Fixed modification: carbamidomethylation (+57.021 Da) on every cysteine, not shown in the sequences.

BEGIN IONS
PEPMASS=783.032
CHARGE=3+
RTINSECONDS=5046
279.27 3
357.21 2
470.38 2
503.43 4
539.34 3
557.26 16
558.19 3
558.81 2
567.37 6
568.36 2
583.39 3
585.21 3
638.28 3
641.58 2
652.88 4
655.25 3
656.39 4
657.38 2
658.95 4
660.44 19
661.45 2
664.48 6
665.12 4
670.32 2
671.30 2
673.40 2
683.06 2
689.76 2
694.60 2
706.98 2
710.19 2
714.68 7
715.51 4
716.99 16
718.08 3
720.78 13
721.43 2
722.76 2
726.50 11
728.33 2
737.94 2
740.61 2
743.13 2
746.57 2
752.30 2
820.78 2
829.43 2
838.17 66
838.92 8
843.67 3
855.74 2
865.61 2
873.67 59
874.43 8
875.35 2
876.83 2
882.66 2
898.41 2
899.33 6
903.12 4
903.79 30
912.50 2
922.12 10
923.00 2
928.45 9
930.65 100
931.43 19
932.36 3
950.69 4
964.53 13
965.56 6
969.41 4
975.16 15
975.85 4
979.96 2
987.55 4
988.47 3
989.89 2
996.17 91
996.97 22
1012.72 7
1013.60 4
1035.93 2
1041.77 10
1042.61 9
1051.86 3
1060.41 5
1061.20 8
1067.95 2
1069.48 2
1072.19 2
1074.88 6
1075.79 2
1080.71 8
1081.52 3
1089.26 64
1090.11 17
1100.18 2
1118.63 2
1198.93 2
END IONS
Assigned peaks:
y4 557.26
y10++ 660.44
y11++ 716.99
y13++ 838.17
y14++ 873.67
y15++ 930.65
y16++ 996.17
y18++ 1089.26
y18+++ 726.50
b4 357.21
y4-H2O 539.34
b6-NH3 585.21
y4 13C 558.19
Potential peptides:
1. GLGEMNANQLWQTTMDPERR (prob. 90%)
PTMs: none; Molecular formula: C97H155N31O33S2; Monoisotopic mass: 2346.0845 Da; Share of listed intensity explained: 53%; Bond coverage: 8 of 19; Protein: DNA topoisomerase (ATP-hydrolyzing) (parE, Q602B5); Measured neutral mass: 2346.074 Da; Order taken from the database: G1-L2, G3-E4, N8-Q9, W11-D16, P17-R20

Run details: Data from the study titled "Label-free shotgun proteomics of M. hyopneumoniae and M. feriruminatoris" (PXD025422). Species listed for the study: Mesomycoplasma hyopneumoniae 232 and Mycoplasma feriruminatoris. The proteins underwent trypsin digestion. MS/MS on LTQ Orbitrap Velos, fragmentation by CID. Fragment m/z values are accurate only to about 0.5.